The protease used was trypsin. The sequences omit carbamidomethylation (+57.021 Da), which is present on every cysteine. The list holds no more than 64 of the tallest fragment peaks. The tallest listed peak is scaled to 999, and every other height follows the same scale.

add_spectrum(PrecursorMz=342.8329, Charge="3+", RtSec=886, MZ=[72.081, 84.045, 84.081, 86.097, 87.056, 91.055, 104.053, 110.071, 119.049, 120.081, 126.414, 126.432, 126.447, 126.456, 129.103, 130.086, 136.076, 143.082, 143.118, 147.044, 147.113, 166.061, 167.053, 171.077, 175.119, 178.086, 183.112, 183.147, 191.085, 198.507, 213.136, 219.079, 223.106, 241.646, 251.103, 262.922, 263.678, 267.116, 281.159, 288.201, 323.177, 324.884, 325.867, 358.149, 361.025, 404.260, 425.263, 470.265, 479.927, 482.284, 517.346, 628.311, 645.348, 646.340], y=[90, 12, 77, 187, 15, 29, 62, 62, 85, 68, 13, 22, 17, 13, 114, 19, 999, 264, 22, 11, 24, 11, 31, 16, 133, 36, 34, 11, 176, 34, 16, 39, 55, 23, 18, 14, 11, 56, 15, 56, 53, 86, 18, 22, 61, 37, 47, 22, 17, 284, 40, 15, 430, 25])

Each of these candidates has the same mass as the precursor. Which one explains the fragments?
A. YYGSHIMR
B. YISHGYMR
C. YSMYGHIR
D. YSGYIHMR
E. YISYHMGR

The answer is C, YSMYGHIR. Matched ions (b and y): 1 for A, 1 for B, 9 for C, 2 for D and 1 for E.

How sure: 0.99
Ion assignments:
m/z 86.097: imm L/I
m/z 104.053: imm M
m/z 110.071: imm H
m/z 136.076: imm Y
m/z 175.119: y1+
m/z 191.085: SM-CO internal
m/z 213.136: y3++
m/z 219.079: SM internal
m/z 223.106: a2+
m/z 241.646: y4++
m/z 251.103: b2+
m/z 288.201: y2+
m/z 323.177: y5++
m/z 358.149: YGH internal
m/z 425.263: y3+
m/z 482.284: y4+
m/z 645.348: y5+